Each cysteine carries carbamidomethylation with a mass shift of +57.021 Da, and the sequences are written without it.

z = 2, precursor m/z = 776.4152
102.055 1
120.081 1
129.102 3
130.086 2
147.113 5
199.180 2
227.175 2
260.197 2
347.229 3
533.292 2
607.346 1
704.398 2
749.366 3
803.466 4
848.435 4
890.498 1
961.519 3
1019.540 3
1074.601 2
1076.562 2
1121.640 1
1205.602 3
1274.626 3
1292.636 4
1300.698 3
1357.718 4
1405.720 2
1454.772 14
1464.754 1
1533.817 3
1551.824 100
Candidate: PPGPELLVSEGESIK
Reliability: confident
Lower-ranked matches: none
Modifications: none | Calculated monoisotopic mass: 1550.8192 Da | Precursor error: -2.2 ppm | Bonds covered: 13 of 14 | From protein: Cytochrome f (petA, Q3C1I8) | Precursor neutral mass: 1550.816 Da | Order not shown by the fragments: P4-E5
Annotation: 102.055 imm(E), 129.102 y1-H2O, 130.086 y1-NH3, 147.113 y1, 260.197 y2, 347.229 y3, 533.292 y5, 607.346 PGPELL internal, 704.398 b7, 749.366 y7, 803.466 b8, 848.435 y8, 890.498 b9, 961.519 y9, 1019.540 b10, 1074.601 y10, 1076.562 b11, 1205.602 b12, 1274.626 b13-H2O, 1292.636 b13, 1300.698 y12, 1357.718 y13, 1405.720 b14, 1454.772 y14, 1551.824 precursor

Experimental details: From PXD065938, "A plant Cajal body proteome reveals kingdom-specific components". The sample is from Nicotiana benthamiana. The sample: material: leaf nuclear fractions and isolated Cajal bodies; extract: fluorescence-activated sorted nuclei and particles, crosslink reversed; method: label-free, Orbitrap Exploris 480, top20 HCD; pooled peak list. Cleavage enzyme: trypsin. The peak lists were processed by MaxQuant, which moves fragments of known charge to their 1+ m/z.